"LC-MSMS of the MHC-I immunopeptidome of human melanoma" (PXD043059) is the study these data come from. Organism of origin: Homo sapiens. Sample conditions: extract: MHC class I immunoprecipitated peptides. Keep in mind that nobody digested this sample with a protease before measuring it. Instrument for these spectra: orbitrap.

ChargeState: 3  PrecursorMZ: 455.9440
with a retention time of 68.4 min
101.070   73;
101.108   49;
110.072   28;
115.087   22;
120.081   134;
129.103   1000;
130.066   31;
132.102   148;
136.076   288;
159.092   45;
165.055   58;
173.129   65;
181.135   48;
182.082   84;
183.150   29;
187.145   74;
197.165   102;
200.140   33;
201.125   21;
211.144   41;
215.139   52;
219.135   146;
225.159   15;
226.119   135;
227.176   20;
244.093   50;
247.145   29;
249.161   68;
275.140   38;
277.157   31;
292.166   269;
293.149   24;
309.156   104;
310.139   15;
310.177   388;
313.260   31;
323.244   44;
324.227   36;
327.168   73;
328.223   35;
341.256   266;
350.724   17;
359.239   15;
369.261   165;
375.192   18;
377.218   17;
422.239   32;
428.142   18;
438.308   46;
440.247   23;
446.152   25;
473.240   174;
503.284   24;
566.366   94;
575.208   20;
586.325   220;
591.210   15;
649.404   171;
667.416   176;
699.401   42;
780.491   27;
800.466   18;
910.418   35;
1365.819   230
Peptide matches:
1) KVLPQTILYKY	99%
Elemental formula: C67H108N14O16
Calculated mass: 1364.8068 Da
Bond coverage: 8 of 10
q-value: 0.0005
Protein: E3 ubiquitin-protein ligase RNF216 (RNF216, Q9NWF9)
Taxon: Homo sapiens
Measured neutral mass: 1364.810 Da
Assignments: y1 at 182.082; y2 at 310.177; y3 at 473.240; y4 at 586.325; b3 at 341.256; b4 at 438.308; b5 at 566.366; b6 at 667.416; y2-H2O at 292.166; y2-NH3 at 293.149; b2-NH3 at 211.144; b3-H2O at 323.244; b3-NH3 at 324.227; b6-H2O at 649.404; a1 at 101.108; a3 at 313.260; parent at 1365.819; PQT-H2O internal at 309.156; PQT internal at 327.168; TIL internal at 328.223; imm(Q) at 101.070; imm(Y) at 136.076